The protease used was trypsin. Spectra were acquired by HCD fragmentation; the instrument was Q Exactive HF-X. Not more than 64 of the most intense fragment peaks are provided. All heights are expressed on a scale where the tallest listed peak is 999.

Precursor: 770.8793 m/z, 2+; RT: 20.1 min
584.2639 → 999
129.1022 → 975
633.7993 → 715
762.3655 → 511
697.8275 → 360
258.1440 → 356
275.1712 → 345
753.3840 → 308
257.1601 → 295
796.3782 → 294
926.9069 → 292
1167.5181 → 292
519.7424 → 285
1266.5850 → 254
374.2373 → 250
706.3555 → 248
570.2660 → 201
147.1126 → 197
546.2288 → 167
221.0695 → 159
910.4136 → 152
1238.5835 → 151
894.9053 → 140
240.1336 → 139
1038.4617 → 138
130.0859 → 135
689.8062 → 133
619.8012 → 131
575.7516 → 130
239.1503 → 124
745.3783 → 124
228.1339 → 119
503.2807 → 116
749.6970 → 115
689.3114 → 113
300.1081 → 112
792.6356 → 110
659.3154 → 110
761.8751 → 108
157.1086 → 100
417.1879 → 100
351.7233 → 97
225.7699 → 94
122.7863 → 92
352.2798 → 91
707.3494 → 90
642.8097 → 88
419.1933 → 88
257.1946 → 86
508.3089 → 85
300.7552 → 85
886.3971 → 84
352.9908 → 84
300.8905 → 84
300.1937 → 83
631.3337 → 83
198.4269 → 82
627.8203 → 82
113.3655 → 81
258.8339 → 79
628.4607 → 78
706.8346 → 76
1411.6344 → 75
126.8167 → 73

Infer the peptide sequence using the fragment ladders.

For the precursor at m/z 770.8793 in charge state 2+, the neutral mass is 1539.744 Da.

In the y series, reading runs from the C-terminus and begins at water plus a proton (19.018):
y1 147.1126: +128.0948 = K
y2 275.1712: +128.0586 = Q
y3 374.2373: +99.0661 = V
y4 503.2807: +129.0434 = E
y5 631.3337: +128.0530 = Q
y6 745.3783: +114.0446 = N
From the final y ion to the full peptide (MH+): 795.37 = a gap of unknown composition

Take a proton (1.007) as the start and read the b series from the N-terminus:
b? 417.1879: +416.1806 = a gap of unknown composition
b? 546.2288: +129.0409 = E
b? 659.3154: +113.0866 = L/I
b? 796.3782: +137.0628 = H
b? 910.4136: +114.0354 = N
b? 1038.4617: +128.0481 = Q
b? 1167.5181: +129.0564 = E
b? 1266.5850: +99.0669 = V
Remaining mass between the last b ion and MH+ - H2O: 256.16 = maybe K + Q; order not shown

From these steps alone: [416.1806]ELHNQEVQK. Mass does not tell L from I, so L stands for either.

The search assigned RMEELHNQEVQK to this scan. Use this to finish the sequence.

416.1806 = RME (calculated 416.184)
Whole peptide: calculated 1539.746 Da, measured 1539.744.

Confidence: 99%
Fragment matches:
b9++ 584.2639
y1-H2O 129.1022
b10++ 633.7993
p-NH3++ 762.3655
b11++ 697.8275
y2-NH3 258.1440
y2 275.1712
y2-H2O 257.1601
b6 796.3782
b9 1167.5181
b8++ 519.7424
b10 1266.5850
y3 374.2373
y1 147.1126
b4 546.2288
b7 910.4136
a10 1238.5835
b8 1038.4617
y1-NH3 130.0859
b9-NH3++ 575.7516
y6 745.3783
internal-VQ 228.1339
y4 503.2807
b11-NH3++ 689.3114
b5 659.3154
p-H2O++ 761.8751
b3 417.1879
y5 631.3337